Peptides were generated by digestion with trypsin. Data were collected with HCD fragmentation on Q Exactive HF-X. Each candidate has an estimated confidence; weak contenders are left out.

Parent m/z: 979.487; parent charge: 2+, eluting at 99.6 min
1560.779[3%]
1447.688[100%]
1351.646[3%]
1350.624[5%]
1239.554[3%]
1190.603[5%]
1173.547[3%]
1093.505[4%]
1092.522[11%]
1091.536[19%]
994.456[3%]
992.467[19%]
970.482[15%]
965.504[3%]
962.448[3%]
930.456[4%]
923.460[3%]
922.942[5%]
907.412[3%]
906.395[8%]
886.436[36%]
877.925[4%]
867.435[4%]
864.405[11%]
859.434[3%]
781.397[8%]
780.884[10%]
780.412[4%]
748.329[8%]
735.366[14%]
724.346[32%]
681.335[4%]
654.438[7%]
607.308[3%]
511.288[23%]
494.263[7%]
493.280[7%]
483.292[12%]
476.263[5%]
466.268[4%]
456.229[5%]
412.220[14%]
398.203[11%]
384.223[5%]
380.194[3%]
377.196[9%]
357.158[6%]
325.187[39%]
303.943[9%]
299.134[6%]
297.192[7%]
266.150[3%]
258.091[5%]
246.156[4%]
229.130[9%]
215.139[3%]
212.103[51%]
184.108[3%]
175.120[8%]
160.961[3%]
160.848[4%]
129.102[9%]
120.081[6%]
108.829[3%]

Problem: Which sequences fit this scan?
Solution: VSPNLPC[Carbamidomethyl]VVQEGAMVMAR (99%)

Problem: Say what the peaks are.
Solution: 175.120 -> y1, 184.108 -> internal PN-CO, 212.103 -> internal PN, 229.130 -> y2-NH3, 246.156 -> y2, 258.091 -> internal PC[Carbamidomethyl], 266.150 -> b3-H2O, 299.134 -> internal SPN, 325.187 -> internal PNL, 357.158 -> internal PC[Carbamidomethyl]V, 377.196 -> y3, 380.194 -> b4-H2O, 398.203 -> b4, 412.220 -> internal SPNL, 456.229 -> internal PC[Carbamidomethyl]VV, 476.263 -> y4, 483.292 -> a5, 493.280 -> b5-H2O, 494.263 -> b5-NH3, 511.288 -> b5, 607.308 -> y5, 681.335 -> internal PNLPC[Carbamidomethyl]V, 724.346 -> y13++, 735.366 -> y7, 780.884 -> y14++, 864.405 -> y8, 867.435 -> b8, 877.925 -> y16-NH3++, 886.436 -> y16++, 970.482 -> prec-H2O++, 992.467 -> y9, 1091.536 -> y10, 1190.603 -> y11, 1350.624 -> y12, 1447.688 -> y13, 1560.779 -> y14

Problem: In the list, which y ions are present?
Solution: y1, y2, y3, y4, y5, y7, y8, y9, y10, y11, y12, y13, y14 and y16.

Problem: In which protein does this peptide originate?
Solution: Pyrroline-5-carboxylate reductase 3 (Pycr3, Q9DCC4), residues 123 to 140.

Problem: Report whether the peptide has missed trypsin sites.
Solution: Missed cleavages: none.